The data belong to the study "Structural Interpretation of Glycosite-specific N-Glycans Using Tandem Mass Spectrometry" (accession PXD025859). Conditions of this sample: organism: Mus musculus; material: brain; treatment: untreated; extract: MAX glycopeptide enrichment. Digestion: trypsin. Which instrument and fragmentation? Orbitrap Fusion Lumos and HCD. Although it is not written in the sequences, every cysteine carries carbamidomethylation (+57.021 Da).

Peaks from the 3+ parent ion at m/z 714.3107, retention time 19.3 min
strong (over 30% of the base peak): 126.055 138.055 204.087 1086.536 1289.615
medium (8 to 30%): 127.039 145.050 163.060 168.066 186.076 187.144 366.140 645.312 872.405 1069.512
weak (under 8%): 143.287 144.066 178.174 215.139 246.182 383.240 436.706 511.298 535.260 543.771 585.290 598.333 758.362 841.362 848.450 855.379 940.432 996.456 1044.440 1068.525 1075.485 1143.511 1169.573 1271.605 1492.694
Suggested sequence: TLN(+1054.37)CSGAHVK, 0.90
Modifications: an N-glycan of composition HexNAc2Hex4 on N3
Bond coverage: 7 of 9
From protein: Disintegrin and metalloproteinase domain-containing protein 22 (Adam22, Q9R1V6)
Position in protein: 630-639
Organism: Mus musculus
Order not fixed by the main ion series: T1-L2, G6-A7
Explained peaks: HexNAc fragment oxonium at 138.055, HexNAc fragment oxonium at 144.066, HexNAc-2H2O oxonium at 168.066, HexNAc-H2O oxonium at 186.076, a2 at 187.144, HexNAc oxonium at 204.087, b2 at 215.139, y2 at 246.182, HexHexNAc oxonium at 366.140, y3 at 383.240, y8++ at 436.706, y5 at 511.298, Y0++ at 543.771, y6 at 598.333, Y1++ at 645.312, y7 at 758.362, b8 at 841.362, y8-NH3 at 855.379, y8 at 872.405, b9 at 940.432, Y0 at 1086.536, Y1 at 1289.615, Y2 at 1492.694